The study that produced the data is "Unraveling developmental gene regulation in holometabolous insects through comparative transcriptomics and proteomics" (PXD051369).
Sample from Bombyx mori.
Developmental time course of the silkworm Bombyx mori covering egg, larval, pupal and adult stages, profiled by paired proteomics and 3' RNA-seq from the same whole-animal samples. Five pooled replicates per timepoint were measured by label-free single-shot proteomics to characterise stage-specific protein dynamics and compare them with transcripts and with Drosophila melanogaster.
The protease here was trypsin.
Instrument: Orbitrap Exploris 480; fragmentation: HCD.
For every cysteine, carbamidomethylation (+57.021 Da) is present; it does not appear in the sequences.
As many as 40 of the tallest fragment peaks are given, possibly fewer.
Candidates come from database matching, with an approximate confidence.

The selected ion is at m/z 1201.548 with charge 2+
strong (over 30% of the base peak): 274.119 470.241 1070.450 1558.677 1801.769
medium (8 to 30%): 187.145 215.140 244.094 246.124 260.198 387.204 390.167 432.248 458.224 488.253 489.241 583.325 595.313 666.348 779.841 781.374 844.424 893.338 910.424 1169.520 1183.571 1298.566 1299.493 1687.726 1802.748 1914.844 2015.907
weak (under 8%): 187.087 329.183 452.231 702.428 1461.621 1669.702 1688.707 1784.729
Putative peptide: SWITINEPYEVCEDAYGDIK
Confidence in the match: 99%
Competing matches: n/a
Theoretical neutral mass: 2401.0784 Da
Matched intensity: 88%
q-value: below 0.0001
From protein: beta-glucosidase (692627, Q86D78)
Species: Bombyx mori
Residues the ladder does not order: S1-W2, G17-D18, I19-K20
Ions assigned: 260.20 [y2] | 432.25 [y4] | 595.31 [y5] | 666.35 [y6] | 781.37 [y7] | 910.42 [y8] | 1070.45 [y9] | 1169.52 [y10] | 1298.57 [y11] | 1461.62 [y12] | 1558.68 [y13] | 779.84 [y13++] | 1687.73 [y14] | 1801.77 [y15] | 1914.84 [y16] | 2015.91 [y17] | 274.12 [b2] | 387.20 [b3] | 488.25 [b4] | 844.42 [b7] | 1669.70 [y14-H2O] | 1784.73 [y15-NH3] | 470.24 [b4-H2O] | 583.33 [b5-H2O] | 246.12 [a2] | 187.15 [IT-CO internal] | 215.14 [IT internal] | 244.09 [NE internal] | 329.18 [TIN internal] | 390.17 [EPY internal] | 458.22 [TINE internal]